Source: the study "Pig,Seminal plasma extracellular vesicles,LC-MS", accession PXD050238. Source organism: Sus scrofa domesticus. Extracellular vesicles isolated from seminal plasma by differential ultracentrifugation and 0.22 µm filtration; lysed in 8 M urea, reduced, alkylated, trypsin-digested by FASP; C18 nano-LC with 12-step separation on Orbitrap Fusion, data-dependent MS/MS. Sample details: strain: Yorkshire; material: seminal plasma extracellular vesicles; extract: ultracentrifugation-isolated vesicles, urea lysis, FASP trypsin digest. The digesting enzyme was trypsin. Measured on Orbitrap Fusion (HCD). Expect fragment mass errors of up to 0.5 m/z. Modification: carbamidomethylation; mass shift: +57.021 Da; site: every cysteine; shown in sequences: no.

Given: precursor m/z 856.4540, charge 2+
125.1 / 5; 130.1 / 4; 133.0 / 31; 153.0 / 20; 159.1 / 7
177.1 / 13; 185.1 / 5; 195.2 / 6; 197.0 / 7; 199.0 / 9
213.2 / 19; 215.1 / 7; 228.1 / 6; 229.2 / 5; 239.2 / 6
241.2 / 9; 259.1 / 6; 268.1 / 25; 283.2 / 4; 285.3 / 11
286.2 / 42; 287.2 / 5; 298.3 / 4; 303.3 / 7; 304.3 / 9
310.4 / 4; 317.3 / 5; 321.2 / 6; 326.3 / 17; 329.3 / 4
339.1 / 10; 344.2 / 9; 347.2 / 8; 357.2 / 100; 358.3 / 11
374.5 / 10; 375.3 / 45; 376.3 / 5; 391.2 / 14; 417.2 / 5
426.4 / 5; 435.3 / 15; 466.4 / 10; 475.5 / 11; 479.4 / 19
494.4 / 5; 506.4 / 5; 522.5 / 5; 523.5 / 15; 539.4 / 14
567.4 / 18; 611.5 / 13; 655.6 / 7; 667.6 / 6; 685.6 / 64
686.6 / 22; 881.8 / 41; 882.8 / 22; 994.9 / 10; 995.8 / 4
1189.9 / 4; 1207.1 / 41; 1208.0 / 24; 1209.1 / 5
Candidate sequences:
* [Acetyl]-SSSAMPDIPVPLTNLK (0.99)
Modified residues: acetylation on the N-terminus; Precursor error: +4.2 ppm; Neutral mass: 1710.893 Da; Order not fixed by the main ion series: S1-S3, P6-D7, P9-V10, P11-L12, N14-K16
Peak labels: 286.2 is b3-H2O | 304.3 is b3 | 347.2 is a4 | 357.2 is b4-H2O | 358.3 is b4-H2O iso1 | 374.5 is y3 | 375.3 is b4 | 376.3 is b4 iso1 | 475.5 is y4 | 506.4 is b5 | 667.6 is y6-H2O | 685.6 is y6 | 686.6 is y6 iso1 | 881.8 is y8 | 882.8 is y8 iso1 | 994.9 is y9 | 995.8 is y9 iso1 | 1189.9 is y11-NH3 | 1207.1 is y11 | 1208.0 is y11 iso1